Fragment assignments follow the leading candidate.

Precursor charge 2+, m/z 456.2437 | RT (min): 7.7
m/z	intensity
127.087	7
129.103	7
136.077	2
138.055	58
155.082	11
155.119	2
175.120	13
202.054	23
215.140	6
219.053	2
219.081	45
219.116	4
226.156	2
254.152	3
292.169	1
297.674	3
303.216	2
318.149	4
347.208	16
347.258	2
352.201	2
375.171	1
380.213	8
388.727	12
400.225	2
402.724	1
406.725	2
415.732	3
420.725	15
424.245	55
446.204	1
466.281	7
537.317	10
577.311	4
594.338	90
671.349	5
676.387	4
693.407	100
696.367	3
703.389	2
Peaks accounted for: [(175.12, "y1 +R"), (303.22, "y2 +K"), (466.28, "y3 +Y"), (537.32, "y4 +A"), (594.34, "y5 +G"), (297.67, "y5^2"), (693.41, "y6 +V"), (347.21, "y6^2"), (420.73, "y7^2 +M(+15.99)"), (219.08, "b2 +AM(+15.99)"), (318.15, "b3 +V"), (375.17, "b4 +G"), (446.20, "b5 +A"), (577.31, "y5-NH3"), (676.39, "y6-NH3"), (388.73, "y7-CH4SO^2"), (155.08, "b2-CH4SO"), (254.15, "b3-CH4SO"), (424.25, "prec-CH4SO^2"), (292.17, "internal YK"), (136.08, "imm Y")]
Proposed peptide: AM(+15.99)VGAYKR [0.99]
Chemical formula: C39H66N12O11S; Monoisotopic mass: 910.4695 Da; Matched intensity: 74%; Measured neutral mass: 910.473 Da

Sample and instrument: The material is from Desulfofundulus sp. TPOSR. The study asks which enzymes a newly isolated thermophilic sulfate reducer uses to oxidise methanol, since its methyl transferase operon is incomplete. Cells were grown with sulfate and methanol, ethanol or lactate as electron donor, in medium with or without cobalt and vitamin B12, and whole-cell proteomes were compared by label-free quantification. Conditions of this sample: strain: TPOSR (DSM 110707); genome: GCF_011393055.1; material: cells; treatment: lactate (20 mM) as electron donor; time: mid-exponential phase. For digestion, trypsin was used. Run on Orbitrap Exploris 480, fragmented with HCD.